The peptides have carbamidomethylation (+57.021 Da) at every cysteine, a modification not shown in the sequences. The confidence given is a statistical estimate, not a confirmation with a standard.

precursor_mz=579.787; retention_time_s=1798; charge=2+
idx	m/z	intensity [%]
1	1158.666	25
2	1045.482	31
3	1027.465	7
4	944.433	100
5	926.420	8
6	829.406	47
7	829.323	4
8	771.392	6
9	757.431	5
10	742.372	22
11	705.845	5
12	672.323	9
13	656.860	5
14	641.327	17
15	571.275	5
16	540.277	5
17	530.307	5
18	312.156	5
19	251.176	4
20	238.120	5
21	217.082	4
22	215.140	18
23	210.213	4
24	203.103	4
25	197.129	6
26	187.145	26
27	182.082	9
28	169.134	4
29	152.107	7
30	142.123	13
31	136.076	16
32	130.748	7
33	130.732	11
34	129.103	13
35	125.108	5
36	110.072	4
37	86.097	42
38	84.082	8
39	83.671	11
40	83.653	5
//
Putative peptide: LTDSTTRTTY, firm, 99%
Share of listed intensity explained: 69%; Bond coverage: 7 of 9; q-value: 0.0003; Species: Homo sapiens; Order taken from the database: R7-T9
Peak annotations:
86.097,Imm-L/I
136.076,Imm-Y
182.082,y1+
187.145,a2+
197.129,b2-H2O+
203.103,TT internal
215.140,b2+
217.082,TD internal
312.156,b3-H2O+
540.277,y4+
571.275,parent-NH3++
641.327,y5+
742.372,y6+
829.406,y7+
926.420,y8-H2O+
944.433,y8+
1027.465,y9-H2O+
1045.482,y9+

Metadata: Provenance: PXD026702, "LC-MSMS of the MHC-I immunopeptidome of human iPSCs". The sample material stems from Homo sapiens. Protease treatment was omitted before the peptides were measured. Instrument | Q Exactive HF.